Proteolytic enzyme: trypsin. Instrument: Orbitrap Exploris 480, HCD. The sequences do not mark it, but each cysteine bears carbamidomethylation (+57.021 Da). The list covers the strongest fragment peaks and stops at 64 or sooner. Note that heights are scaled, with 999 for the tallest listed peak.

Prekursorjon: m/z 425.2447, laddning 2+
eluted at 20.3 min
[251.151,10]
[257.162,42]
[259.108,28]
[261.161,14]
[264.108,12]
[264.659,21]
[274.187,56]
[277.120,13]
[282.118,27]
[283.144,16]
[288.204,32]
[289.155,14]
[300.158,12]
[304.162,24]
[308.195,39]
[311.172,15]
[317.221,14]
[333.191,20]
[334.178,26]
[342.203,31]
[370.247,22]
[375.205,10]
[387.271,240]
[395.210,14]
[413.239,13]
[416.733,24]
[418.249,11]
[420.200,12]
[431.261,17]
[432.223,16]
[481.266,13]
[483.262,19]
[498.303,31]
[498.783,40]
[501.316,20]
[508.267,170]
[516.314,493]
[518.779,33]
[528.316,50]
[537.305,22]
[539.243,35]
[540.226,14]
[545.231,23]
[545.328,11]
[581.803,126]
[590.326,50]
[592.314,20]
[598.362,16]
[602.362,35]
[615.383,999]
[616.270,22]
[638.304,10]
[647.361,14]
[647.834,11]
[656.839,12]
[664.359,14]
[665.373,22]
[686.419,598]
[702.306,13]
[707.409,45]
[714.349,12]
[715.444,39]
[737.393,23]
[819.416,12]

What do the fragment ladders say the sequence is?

The precursor is at m/z 425.2447, its charge is 2+, and its neutral mass is 848.475 Da.

Start at 19.018 (water plus a proton) and follow the y series from the C-terminus:
y2 274.187: +255.169 = a gap that may be R + V (this step gives no order)
y3 387.271: +113.084 = L/I
y4 516.314: +129.043 = E
y5 615.383: +99.069 = V
y6 686.419: +71.036 = A
From the last y ion to the intact peptide (MH+): 163.06 = Y

Reading, N- to C-terminus: YAVEL<gap 255.169> (unresolved stretches are given as masses). Leu and Ile weigh the same, so both are written L.

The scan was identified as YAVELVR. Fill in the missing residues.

VR weighs 255.170, for the gap of 255.169.
Its calculated mass is 848.476 Da, and the precursor gives 848.475.

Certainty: firm
Labelled peaks: 257.162 (y2-NH3) | 274.187 (y2) | 300.158 (internal AVE) | 308.195 (y5 2+) | 334.178 (b3) | 342.203 (internal VEL) | 370.247 (y3-NH3) | 387.271 (y3) | 413.239 (internal AVEL) | 416.733 (precursor-NH3 2+) | 498.303 (y4-H2O) | 516.314 (y4) | 598.362 (y5-NH3) | 615.383 (y5) | 686.419 (y6)
Probable co-eluting peptide: EFLEFADGKHPNVAK, 4+, precursor 426.22. Ions: 277.120 (b2) | 317.221 (y3) | 431.261 (y4) | 528.316 (y5) | 665.373 (y6)